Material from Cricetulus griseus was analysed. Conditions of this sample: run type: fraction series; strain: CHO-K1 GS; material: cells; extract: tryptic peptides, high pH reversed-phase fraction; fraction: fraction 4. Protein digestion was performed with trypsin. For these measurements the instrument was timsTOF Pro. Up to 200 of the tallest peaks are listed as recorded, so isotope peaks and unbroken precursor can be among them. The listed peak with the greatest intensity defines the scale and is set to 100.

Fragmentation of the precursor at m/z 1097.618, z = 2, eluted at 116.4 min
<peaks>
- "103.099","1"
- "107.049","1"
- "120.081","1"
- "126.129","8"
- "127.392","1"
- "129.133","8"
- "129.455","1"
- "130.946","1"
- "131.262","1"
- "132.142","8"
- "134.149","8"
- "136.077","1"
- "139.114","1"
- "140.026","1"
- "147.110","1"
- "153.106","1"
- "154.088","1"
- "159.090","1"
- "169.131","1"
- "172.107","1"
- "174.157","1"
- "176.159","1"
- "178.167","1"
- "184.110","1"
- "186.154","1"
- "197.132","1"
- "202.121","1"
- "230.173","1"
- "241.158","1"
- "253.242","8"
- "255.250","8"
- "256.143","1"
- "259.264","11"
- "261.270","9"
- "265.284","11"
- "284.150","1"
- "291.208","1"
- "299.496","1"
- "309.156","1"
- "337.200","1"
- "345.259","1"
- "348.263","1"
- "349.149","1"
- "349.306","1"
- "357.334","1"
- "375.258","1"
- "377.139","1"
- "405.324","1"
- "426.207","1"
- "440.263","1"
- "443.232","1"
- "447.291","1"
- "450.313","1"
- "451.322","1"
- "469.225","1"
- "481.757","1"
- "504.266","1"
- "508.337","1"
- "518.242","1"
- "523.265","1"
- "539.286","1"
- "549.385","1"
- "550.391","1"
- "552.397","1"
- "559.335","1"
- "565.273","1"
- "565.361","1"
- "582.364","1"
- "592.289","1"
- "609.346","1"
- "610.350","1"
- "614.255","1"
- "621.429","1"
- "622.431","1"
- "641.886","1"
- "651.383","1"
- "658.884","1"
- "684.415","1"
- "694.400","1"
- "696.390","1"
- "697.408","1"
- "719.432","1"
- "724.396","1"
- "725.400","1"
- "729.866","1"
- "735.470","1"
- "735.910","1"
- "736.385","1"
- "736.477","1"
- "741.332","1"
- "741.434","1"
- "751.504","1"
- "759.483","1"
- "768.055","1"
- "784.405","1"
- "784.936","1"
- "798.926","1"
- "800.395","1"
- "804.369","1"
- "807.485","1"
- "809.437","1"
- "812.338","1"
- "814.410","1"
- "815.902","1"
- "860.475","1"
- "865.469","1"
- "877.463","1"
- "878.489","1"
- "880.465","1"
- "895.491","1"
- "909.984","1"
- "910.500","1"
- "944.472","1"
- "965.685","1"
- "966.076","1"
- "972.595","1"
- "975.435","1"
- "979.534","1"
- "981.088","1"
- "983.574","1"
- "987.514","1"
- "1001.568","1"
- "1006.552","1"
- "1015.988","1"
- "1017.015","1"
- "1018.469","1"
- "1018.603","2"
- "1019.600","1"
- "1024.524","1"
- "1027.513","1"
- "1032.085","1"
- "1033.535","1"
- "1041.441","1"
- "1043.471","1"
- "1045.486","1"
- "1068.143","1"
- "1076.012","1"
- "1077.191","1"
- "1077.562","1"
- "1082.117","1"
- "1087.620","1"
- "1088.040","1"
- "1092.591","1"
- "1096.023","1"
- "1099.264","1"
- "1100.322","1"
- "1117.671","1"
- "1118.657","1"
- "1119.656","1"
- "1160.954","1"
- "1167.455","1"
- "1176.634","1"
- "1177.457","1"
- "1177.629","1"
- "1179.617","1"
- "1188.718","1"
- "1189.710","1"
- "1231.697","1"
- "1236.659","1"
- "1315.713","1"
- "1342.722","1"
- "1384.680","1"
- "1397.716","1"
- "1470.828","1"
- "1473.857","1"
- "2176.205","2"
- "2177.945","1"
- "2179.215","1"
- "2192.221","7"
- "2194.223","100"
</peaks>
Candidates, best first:
1. (tmtpro)-AAYNPGQAVPWNAVK(tmtpro) (confidence 0.60)
Precursor neutral mass: 2193.221 Da
Peak assignments: 2194.223 -> precursor, 134.149 -> reporter, 129.133 -> reporter, 126.129 -> reporter, 132.142 -> reporter, 1018.603 -> y6, 724.396 -> b4, 1176.634 -> b9, 610.350 -> b3, 451.322 -> y1, 735.910 -> y11 2+, 159.090 -> immonium W, 550.391 -> y2, 1019.600 -> y6 13C, 136.077 -> immonium Y, 1077.562 -> b8, 621.429 -> y3, 1117.671 -> y7, 725.400 -> b4 13C, 1470.828 -> y11, 1188.718 -> y8, 582.364 -> a3, 909.984 -> y14 2+, 447.291 -> b2, 1001.568 -> y6-NH3, 860.475 -> b6-H2O, 735.470 -> y4, 622.431 -> y3 13C, 658.884 -> y9 2+, 1177.629 -> b9 13C, 559.335 -> y7 2+, 348.263 -> a1